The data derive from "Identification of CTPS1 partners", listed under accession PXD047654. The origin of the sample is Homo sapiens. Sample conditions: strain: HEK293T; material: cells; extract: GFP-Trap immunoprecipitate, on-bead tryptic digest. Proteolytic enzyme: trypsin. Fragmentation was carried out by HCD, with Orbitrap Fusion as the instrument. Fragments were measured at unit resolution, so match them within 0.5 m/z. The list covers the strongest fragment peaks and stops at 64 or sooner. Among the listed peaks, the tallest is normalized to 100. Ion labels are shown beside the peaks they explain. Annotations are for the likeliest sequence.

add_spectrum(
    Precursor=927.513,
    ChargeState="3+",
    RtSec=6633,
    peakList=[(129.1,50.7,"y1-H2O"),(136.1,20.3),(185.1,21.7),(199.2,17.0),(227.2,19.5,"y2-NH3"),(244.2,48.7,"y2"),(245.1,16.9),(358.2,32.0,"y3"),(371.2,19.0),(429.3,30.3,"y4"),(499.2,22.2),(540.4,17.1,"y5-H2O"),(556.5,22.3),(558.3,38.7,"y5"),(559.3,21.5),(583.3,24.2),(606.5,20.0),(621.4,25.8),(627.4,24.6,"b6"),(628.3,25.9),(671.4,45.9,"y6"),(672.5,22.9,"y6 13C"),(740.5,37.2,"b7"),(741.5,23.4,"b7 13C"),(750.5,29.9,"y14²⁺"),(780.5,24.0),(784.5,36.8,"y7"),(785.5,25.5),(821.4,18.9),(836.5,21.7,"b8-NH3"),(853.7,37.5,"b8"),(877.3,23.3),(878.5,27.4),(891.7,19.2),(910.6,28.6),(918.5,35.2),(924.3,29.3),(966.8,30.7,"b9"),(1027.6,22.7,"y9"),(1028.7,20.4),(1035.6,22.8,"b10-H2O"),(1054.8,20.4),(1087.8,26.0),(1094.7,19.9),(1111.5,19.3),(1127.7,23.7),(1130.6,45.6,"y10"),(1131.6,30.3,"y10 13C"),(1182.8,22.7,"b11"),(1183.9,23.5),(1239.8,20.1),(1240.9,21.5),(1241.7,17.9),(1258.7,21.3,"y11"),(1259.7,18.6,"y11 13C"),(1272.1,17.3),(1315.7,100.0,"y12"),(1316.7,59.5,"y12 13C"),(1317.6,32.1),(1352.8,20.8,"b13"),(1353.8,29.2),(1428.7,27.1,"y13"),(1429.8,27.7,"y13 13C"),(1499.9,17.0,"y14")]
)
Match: LKNTGLLLLSEVALGQCNELLEANPK - 0.99
Molecular formula: C122H210N32O39S
Theoretical neutral mass: 2779.5154 Da
Matched intensity: 56%
Cleavages seen: 17 of 25
Precursor neutral mass: 2779.517 Da
Residues the ladder does not order: L1-L6, S10-E11, N18-E19, P25-K26